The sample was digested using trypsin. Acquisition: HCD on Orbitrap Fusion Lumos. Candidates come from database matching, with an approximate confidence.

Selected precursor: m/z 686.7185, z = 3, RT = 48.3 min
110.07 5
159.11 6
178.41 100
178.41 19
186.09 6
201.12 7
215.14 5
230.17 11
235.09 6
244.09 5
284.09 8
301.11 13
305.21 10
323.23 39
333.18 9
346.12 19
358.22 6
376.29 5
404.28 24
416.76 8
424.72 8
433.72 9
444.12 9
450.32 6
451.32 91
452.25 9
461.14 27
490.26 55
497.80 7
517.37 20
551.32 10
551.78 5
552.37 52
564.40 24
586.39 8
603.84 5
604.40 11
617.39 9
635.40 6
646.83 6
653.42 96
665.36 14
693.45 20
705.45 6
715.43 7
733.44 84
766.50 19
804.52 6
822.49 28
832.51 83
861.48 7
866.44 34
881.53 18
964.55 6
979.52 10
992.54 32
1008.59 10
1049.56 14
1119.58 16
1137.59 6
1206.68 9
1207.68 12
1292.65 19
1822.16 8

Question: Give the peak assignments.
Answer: {"y1": 451.32, "y2": 564.40, "y3": 693.45, "y4": 822.49, "y6": 1008.59, "b1": 452.25, "b2": 551.32, "b3": 665.36, "b5": 866.44, "b6": 979.52, "b8": 1137.59, "b8-H2O": 1119.58, "tag ion": 305.21}

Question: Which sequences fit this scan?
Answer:
* [TMTpro]-M[Oxidation]VNSNLASVEELK[TMTpro] [secure]